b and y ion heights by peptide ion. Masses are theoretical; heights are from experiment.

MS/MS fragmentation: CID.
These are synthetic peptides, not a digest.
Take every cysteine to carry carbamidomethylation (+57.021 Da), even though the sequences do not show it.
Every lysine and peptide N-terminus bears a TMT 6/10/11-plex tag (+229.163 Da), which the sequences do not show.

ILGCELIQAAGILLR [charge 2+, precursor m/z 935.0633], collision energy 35
picco 288.203: 10 (y(2))
picco 343.254: 380 (b(1))
picco 401.287: 70 (y(3))
picco 421.266: 10 (y(8)(2+))
picco 456.338: 230 (b(2))
picco 477.808: 20 (y(9)(2+))
picco 513.360: 130 (b(3))
picco 514.371: 150 (y(4))
picco 571.393: 150 (y(5))
picco 642.430: 150 (y(6))
picco 673.390: 120 (b(4))
picco 707.398: 20 (y(13)(2+))
picco 713.467: 270 (y(7))
picco 763.940: 20 (y(14)(2+))
picco 802.433: 380 (b(5))
picco 841.525: 360 (y(8))
picco 915.517: 340 (b(6))
picco 954.609: 270 (y(9))
picco 1028.601: 400 (b(7))
picco 1067.693: 320 (y(10))
picco 1156.660: 200 (b(8))
picco 1196.736: 200 (y(11))
picco 1227.697: 180 (b(9))
picco 1298.734: 150 (b(10))
picco 1355.755: 120 (b(11))
picco 1356.767: 270 (y(12))
picco 1413.788: 660 (y(13))
picco 1468.839: 130 (b(12))
picco 1526.872: 1000 (y(14))
picco 1581.924: 60 (b(13))
picco 1695.008: 80 (b(14))

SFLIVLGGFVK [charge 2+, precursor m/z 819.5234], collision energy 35
picco 317.202: 70 (b(1))
picco 376.276: 380 (y(1))
picco 464.271: 250 (b(2))
picco 475.344: 140 (y(2))
picco 531.350: 30 (y(8)(2+))
picco 577.355: 560 (b(3))
picco 587.892: 20 (y(9)(2+))
picco 622.413: 110 (y(3))
picco 661.426: 40 (y(10)(2+))
picco 679.434: 290 (y(4))
picco 690.439: 750 (b(4))
picco 736.456: 1000 (y(5))
picco 789.507: 840 (b(5))
picco 849.540: 590 (y(6))
picco 902.591: 550 (b(6))
picco 948.608: 650 (y(7))
picco 959.613: 180 (b(7))
picco 1016.634: 100 (b(8))
picco 1061.692: 350 (y(8))
picco 1163.703: 110 (b(9))
picco 1174.776: 120 (y(9))
picco 1262.771: 150 (b(10))
picco 1321.844: 70 (y(10))

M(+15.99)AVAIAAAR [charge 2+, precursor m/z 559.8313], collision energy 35
picco 175.119: 380 (y(1))
picco 246.156: 40 (y(2))
picco 286.679: 120 (y(6)(2+))
picco 317.193: 80 (y(3))
picco 377.206: 490 (b(1))
picco 388.230: 150 (y(4))
picco 448.243: 270 (b(2))
picco 501.314: 230 (y(5))
picco 547.311: 460 (b(3))
picco 572.352: 520 (y(6))
picco 618.348: 370 (b(4))
picco 671.420: 400 (y(7))
picco 731.432: 400 (b(5))
picco 742.457: 1000 (y(8))
picco 802.469: 480 (b(6))
picco 873.507: 470 (b(7))
picco 944.544: 720 (b(8))

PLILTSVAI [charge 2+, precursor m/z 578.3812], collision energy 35
picco 203.139: 375 (y(2))
picco 389.239: 125 (y(4))
picco 440.307: 62 (b(2))
picco 490.287: 312 (y(5))
picco 553.391: 250 (b(3))
picco 603.371: 125 (y(6))
picco 666.475: 187 (b(4))
picco 767.523: 125 (b(5))
picco 854.555: 125 (b(6))
picco 953.623: 1000 (b(7))
picco 1024.660: 187 (b(8))

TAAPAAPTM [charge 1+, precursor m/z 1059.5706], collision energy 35
picco 331.218: 30 (b(1))
picco 348.159: 40 (y(3))
picco 402.255: 150 (b(2))
picco 473.292: 390 (b(3))
picco 570.345: 50 (b(4))
picco 587.286: 130 (y(6))
picco 641.382: 350 (b(5))
picco 658.323: 30 (y(7))
picco 712.419: 1000 (b(6))
picco 729.360: 10 (y(8))
picco 809.472: 20 (b(7))
picco 910.520: 100 (b(8))

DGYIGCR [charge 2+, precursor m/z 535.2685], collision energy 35
picco 175.119: 110 (y(1))
picco 335.150: 20 (y(2))
picco 345.197: 630 (b(1))
picco 392.171: 80 (y(3))
picco 402.219: 90 (b(2))
picco 505.255: 120 (y(4))
picco 565.282: 500 (b(3))
picco 668.318: 50 (y(5))
picco 678.366: 590 (b(4))
picco 725.340: 1000 (y(6))
picco 735.387: 410 (b(5))
picco 895.418: 260 (b(6))

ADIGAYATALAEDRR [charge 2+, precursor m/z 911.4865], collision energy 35
picco 301.207: 39 (b(1))
picco 331.220: 182 (y(2))
picco 415.728: 26 (y(7)(2+))
picco 416.234: 506 (b(2))
picco 446.247: 26 (y(3))
picco 501.770: 26 (y(9)(2+))
picco 529.318: 52 (b(3))
picco 586.340: 91 (b(4))
picco 646.327: 13 (y(5))
picco 647.331: 26 (y(12)(2+))
picco 657.377: 104 (b(5))
picco 703.873: 1000 (y(13)(2+))
picco 759.411: 13 (y(6))
picco 761.386: 91 (y(14)(2+))
picco 820.440: 130 (b(6))
picco 824.431: 493 (b(14)(2+))
picco 830.448: 26 (y(7))
picco 891.477: 91 (b(7))
picco 931.496: 13 (y(8))
picco 992.525: 65 (b(8))
picco 1002.533: 13 (y(9))
picco 1063.562: 117 (b(9))
picco 1165.596: 26 (y(10))
picco 1176.646: 91 (b(10))
picco 1236.633: 13 (y(11))
picco 1247.683: 65 (b(11))
picco 1293.655: 26 (y(12))
picco 1376.726: 130 (b(12))
picco 1406.739: 221 (y(13))
picco 1491.753: 662 (b(13))
picco 1521.766: 13 (y(14))
picco 1647.854: 312 (b(14))

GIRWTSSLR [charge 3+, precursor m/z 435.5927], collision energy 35
picco 175.119: 280 (y(1))
picco 231.637: 10 (y(4)(2+))
picco 278.692: 460 (b(3)(2+))
picco 287.192: 50 (b(1))
picco 288.203: 50 (y(2))
picco 371.732: 30 (b(4)(2+))
picco 375.235: 160 (y(3))
picco 400.276: 250 (b(2))
picco 422.256: 130 (b(5)(2+))
picco 453.251: 20 (y(7)(2+))
picco 462.267: 400 (y(4))
picco 465.772: 100 (b(6)(2+))
picco 509.288: 530 (b(7)(2+))
picco 509.793: 310 (y(8)(2+))
picco 556.377: 20 (b(3))
picco 563.315: 280 (y(5))
picco 565.830: 1000 (b(8)(2+))
picco 749.394: 240 (y(6))
picco 1017.568: 50 (b(7))
picco 1018.579: 30 (y(8))

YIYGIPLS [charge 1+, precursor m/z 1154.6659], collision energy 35
picco 393.234: 400 (b(1))
picco 429.271: 20 (y(4))
picco 486.292: 30 (y(5))
picco 506.318: 790 (b(2))
picco 649.356: 30 (y(6))
picco 669.381: 1000 (b(3))
picco 726.402: 880 (b(4))
picco 762.440: 60 (y(7))
picco 839.486: 10 (b(5))
picco 936.539: 720 (b(6))
picco 1049.623: 10 (b(7))

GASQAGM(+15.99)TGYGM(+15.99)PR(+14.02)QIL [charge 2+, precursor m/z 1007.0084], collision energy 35
picco 287.192: 10 (b(1))
picco 358.229: 150 (b(2))
picco 373.245: 40 (y(3))
picco 445.261: 130 (b(3))
picco 532.781: 40 (y(9)(2+))
picco 543.361: 50 (y(4))
picco 573.319: 370 (b(4))
picco 640.414: 700 (y(5))
picco 644.357: 430 (b(5))
picco 656.823: 10 (y(11)(2+))
picco 685.334: 30 (y(12)(2+))
picco 701.378: 210 (b(6))
picco 720.852: 40 (y(13)(2+))
picco 784.882: 180 (y(14)(2+))
picco 787.449: 110 (y(6))
picco 820.890: 180 (b(14)(2+))
picco 828.398: 110 (y(15)(2+))
picco 844.471: 530 (y(7))
picco 848.413: 250 (b(7))
picco 863.916: 50 (y(16)(2+))
picco 884.919: 140 (b(15)(2+))
picco 941.461: 1000 (b(16)(2+))
picco 949.461: 470 (b(8))
picco 1064.556: 330 (y(9))
picco 1165.603: 200 (y(10))
picco 1169.546: 340 (b(10))
picco 1226.567: 90 (b(11))
picco 1312.639: 70 (y(11))
picco 1369.660: 330 (y(12))
picco 1373.603: 460 (b(12))
picco 1440.697: 220 (y(13))
picco 1470.656: 20 (b(13))
picco 1568.756: 80 (y(14))
picco 1640.772: 30 (b(14))
picco 1655.788: 120 (y(15))
picco 1726.825: 40 (y(16))

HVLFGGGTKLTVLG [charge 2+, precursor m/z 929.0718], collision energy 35
picco 367.229: 150 (b(1))
picco 466.298: 190 (b(2))
picco 502.324: 10 (y(5))
picco 579.382: 190 (b(3))
picco 678.414: 110 (b(9)(2+))
picco 726.450: 190 (b(4))
picco 734.956: 330 (b(10)(2+))
picco 783.471: 100 (b(5))
picco 785.479: 610 (b(11)(2+))
picco 835.014: 600 (b(12)(2+))
picco 840.493: 100 (b(6))
picco 859.581: 50 (y(6))
picco 891.556: 1000 (b(13)(2+))
picco 897.514: 390 (b(7))
picco 960.629: 10 (y(7))
picco 998.562: 40 (b(8))
picco 1017.651: 40 (y(8))
picco 1074.672: 60 (y(9))
picco 1131.693: 220 (y(10))
picco 1278.762: 210 (y(11))
picco 1391.846: 240 (y(12))
picco 1490.914: 110 (y(13))

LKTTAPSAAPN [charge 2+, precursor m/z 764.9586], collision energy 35
picco 230.114: 40 (y(2))
picco 301.151: 10 (y(3))
picco 487.326: 40 (b(5)(2+))
picco 556.273: 50 (y(6))
picco 579.368: 30 (b(7)(2+))
picco 614.887: 270 (b(8)(2+))
picco 650.405: 1000 (b(9)(2+))
picco 698.932: 40 (b(10)(2+))
picco 700.512: 20 (b(2))
picco 902.608: 20 (b(4))
picco 973.645: 110 (b(5))
picco 1228.767: 30 (b(8))
picco 1299.804: 180 (b(9))